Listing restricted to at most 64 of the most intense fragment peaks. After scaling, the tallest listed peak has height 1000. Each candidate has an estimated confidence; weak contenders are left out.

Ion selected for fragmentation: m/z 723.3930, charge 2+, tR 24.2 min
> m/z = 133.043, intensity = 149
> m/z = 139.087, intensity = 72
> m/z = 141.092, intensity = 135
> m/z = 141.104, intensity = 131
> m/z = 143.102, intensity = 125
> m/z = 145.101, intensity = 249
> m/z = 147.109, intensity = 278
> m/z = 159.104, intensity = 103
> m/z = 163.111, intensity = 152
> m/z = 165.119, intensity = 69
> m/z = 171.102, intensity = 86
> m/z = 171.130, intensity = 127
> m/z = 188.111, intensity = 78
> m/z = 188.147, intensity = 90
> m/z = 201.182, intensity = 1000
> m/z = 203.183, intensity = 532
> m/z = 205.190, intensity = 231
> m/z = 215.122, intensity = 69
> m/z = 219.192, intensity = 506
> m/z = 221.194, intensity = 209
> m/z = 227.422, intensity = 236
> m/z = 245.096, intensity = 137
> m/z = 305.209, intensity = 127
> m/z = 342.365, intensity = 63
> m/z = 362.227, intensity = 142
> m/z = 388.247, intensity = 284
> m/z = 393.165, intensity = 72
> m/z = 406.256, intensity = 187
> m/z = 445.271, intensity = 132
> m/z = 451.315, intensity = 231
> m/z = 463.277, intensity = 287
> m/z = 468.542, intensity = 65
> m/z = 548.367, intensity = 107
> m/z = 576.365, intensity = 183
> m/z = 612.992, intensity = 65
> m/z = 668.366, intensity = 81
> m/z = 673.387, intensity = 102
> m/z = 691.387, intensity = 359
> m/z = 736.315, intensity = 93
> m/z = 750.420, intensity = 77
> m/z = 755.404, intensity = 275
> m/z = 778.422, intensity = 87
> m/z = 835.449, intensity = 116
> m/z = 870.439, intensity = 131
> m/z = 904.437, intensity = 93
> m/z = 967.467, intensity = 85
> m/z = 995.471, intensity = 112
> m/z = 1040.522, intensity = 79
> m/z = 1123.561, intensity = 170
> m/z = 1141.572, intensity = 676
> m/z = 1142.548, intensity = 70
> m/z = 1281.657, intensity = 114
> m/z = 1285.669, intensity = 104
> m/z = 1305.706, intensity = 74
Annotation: 133.043 = imm. C(cam), 305.209 = cleaved tag, 406.256 = b_1, 445.271 = b_2-H2O, 451.315 = y_1, 463.277 = b_2, 548.367 = a_3, 576.365 = b_3, 668.366 = y_3, 673.387 = b_4-H2O, 691.387 = b_4, 750.420 = a_5, 755.404 = y_4, 778.422 = b_5, 835.449 = b_6, 870.439 = y_5, 995.471 = b_7, 1040.522 = y_7
Best match: [+304.2054]-TGLN[+0.9840]SGC[+57.0215]K[+304.2054]
ID confidence: 99%
Molecular formula: C46[13C]14H104N16[15N]2O20S | Monoisotopic mass: 1444.7805 Da | Share of listed intensity explained: 29% | Bonds covered: 7 of 7 | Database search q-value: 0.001 | Source protein: Glutathione S-transferase 3, mitochondrial (MGST3, A0A8C2NEF3) | Residues: 164-171 | Taxon: Capra hircus | Order not shown by the fragments: none

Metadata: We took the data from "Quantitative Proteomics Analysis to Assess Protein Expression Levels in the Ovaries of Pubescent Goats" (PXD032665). organism=Capra hircus. Recorded for this sample: strain: Anhui white goat; material: ovary; itraq mix: prepubertal and pubertal ovaries. Enzymatic digestion was performed using trypsin. Instrument | Q Exactive HF.